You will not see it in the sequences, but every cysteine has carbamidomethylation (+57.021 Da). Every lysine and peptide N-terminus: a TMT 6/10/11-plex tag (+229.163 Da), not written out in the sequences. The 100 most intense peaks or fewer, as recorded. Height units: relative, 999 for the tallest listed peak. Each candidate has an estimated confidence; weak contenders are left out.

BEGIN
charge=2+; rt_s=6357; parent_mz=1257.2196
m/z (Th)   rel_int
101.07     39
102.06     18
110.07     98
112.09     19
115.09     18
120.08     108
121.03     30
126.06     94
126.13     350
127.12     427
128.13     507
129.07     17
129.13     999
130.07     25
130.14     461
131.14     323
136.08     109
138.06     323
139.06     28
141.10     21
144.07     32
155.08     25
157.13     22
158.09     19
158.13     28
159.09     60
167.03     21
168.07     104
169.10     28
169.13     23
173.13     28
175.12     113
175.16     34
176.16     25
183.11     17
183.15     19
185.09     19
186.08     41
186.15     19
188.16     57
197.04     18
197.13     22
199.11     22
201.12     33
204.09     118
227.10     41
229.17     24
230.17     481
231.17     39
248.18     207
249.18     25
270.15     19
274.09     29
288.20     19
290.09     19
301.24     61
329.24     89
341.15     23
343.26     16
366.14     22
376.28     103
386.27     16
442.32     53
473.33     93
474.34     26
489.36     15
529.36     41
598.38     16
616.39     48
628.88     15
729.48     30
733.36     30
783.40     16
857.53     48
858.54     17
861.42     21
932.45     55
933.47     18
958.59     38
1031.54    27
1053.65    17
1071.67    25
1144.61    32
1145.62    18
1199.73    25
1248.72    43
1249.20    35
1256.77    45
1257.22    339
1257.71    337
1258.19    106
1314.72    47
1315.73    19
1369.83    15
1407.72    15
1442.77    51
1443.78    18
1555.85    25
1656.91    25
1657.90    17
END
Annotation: 175.12 (y1 +R), 733.36 (y8), 861.42 (y9 +Q), 932.45 (y10 +A), 1031.54 (y11 +V), 1144.61 (y12 +L), 1314.72 (y14 +GL), 1442.77 (y15 +Q), 1555.85 (y16 +I), 1656.91 (y17 +T), 329.24 (b1 +V), 442.32 (b2 +L), 529.36 (b3 +S), 616.39 (b4 +S), 729.48 (b5 +L), 857.53 (b6 +Q), 958.59 (b7 +T), 1071.67 (b8 +I), 1199.73 (b9 +Q), 1369.83 (b11 +GL), 158.09 (y1-NH3), 598.38 (b4-H2O), 1053.65 (b8-H2O), 301.24 (a1), 1248.72 (precursor-NH3(2+)), 1257.22 (precursor(2+)), 101.07 (imm Q), 112.09 (imm R-NH3), 230.17 (intact tag), 126.13 (tag reporter), 127.12 (tag reporter), 128.13 (tag reporter), 129.13 (tag reporter), 130.14 (tag reporter), 131.14 (tag reporter), 231.17 (intact tag iso1), 858.54 (b6 iso1), 1145.62 (y12 iso1), 1257.71 (precursor(2+) iso1), 1315.73 (y14 iso1), 1443.78 (y15 iso1)
Proposed sequence: VLSSLQTIQGLLVAQGGASSQAR 99%
Formula: C105[13C]4H190N31[15N]O35 | Precursor mass error: +2.8 ppm | Explained intensity: 67% | Cleavages seen: 15 of 22 | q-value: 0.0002 | Residues whose order the peaks leave open: G10-L11, G16-A22

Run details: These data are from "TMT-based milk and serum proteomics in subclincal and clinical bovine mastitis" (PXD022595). The sample was obtained from Bos taurus. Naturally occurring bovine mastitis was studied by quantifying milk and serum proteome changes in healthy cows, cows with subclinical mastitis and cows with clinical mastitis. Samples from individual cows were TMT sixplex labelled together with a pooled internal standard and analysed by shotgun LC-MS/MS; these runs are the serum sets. BCA protein assay; 35 µg protein reduced (DTT), alkylated (IAA), acetone-precipitated, trypsin-digested; TMT sixplex labelling with pooled internal standard; DDA LC-MS/MS on Q Exactive. Digestion was done with trypsin. MS instrument: Q Exactive.